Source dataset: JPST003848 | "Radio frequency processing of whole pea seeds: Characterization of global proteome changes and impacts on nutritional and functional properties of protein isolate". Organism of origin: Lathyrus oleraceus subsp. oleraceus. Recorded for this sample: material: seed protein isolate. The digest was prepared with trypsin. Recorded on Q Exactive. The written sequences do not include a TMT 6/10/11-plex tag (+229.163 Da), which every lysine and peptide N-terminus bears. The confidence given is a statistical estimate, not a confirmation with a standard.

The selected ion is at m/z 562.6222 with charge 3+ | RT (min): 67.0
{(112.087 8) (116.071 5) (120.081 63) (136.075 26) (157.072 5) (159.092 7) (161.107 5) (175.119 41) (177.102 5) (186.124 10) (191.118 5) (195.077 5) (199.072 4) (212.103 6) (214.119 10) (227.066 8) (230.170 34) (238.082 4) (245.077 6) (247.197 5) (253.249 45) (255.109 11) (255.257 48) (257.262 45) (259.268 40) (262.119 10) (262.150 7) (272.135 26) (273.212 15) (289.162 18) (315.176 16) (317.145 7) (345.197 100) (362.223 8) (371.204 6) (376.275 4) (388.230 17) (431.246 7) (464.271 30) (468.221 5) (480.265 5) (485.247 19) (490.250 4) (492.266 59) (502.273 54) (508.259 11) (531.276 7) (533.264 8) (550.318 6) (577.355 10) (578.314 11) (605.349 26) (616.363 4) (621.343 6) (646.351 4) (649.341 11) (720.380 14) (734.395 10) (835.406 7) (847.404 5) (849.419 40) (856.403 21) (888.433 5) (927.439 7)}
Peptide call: SNFYDALLAAESR
Reliability: low
Precursor neutral mass: 1684.845 Da
Peak annotations: y1 = 175.119 | y2 = 262.150 | y5 = 533.264 | y6 = 646.351 | b2 = 431.246 | b3 = 578.314 | b5 = 856.403 | b6 = 927.439 | a3 = 550.318 | immonium R-NH3 = 112.087 | immonium F = 120.081 | immonium Y = 136.075 | whole tag = 230.170